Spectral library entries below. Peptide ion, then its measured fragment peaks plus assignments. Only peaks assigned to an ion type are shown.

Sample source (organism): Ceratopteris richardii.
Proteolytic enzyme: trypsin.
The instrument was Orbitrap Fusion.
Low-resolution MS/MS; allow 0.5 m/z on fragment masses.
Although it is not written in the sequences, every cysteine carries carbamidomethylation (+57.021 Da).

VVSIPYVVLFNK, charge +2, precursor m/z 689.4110
268.17 = 10% "b3-H2O+", 286.23 = 3% "b3+", 371.31 = 5% "a4+"
381.21 = 18% "b4-H2O+", 408.26 = 4% "y3+", 490.37 = 5% "y8++"
521.35 = 4% "y4+", 620.34 = 3% "y5+", 680.57 = 17% "p-H2O++"
740.39 = 3% "b7-H2O+", 839.55 = 4% "b8-H2O+", 952.58 = 3% "b9-H2O+"
979.57 = 100% "y8+", 980.52 = 46% "y8+ M+1", 1092.59 = 4% "y9+"
1093.63 = 2% "y9+ M+1", 1099.67 = 2% "b10-H2O+", 1179.66 = 35% "y10+"
1180.84 = 20% "y10+ M+1"
Reliability: high, 99%

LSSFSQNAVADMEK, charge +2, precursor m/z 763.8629
407.26 = 20% "y3+", 522.18 = 40% "y4+ or b5+", 593.26 = 86% "y5+"
594.15 = 17% "y5+ M+1", 620.48 = 21% "y11++", 650.28 = 28% "b6+"
654.78 = 82% "y12-H2O++", 663.89 = 23% "y12++", 692.28 = 41% "y6+"
693.36 = 21% "y6+ M+1", 754.59 = 100% "p-H2O++", 877.34 = 23% "y8+"
916.43 = 21% "b9-H2O+", 1005.35 = 20% "y9+", 1092.52 = 66% "y10+"
1093.47 = 19% "y10+ M+1", 1120.52 = 15% "b11+", 1326.56 = 16% "y12+"
Reliability: high, 99%

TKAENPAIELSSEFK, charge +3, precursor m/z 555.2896
320.99 = 13% "b6++", 356.65 = 42% "b7++", 413.25 = 49% "b8++"
423.15 = 10% "y3+", 476.74 = 33% "y8++", 477.78 = 60% "b9++"
492.08 = 16% "y4-H2O+", 510.14 = 33% "y4+", 511.24 = 12% "y4+ M+1"
534.23 = 100% "b10++", 577.83 = 40% "b11++", 597.12 = 63% "y5+"
598.09 = 26% "y5+ M+1", 612.23 = 9% "b12-H2O++", 621.23 = 11% "b12++"
710.19 = 38% "y6+", 759.44 = 33% "b14++", 825.17 = 11% "b8+"
839.17 = 53% "y7+", 840.22 = 22% "y7+ M+1", 952.26 = 34% "y8+"
953.27 = 21% "y8+ M+1", 954.19 = 23% "b9+", 955.28 = 10% "b9+ M+1"
Reliability: high, 99%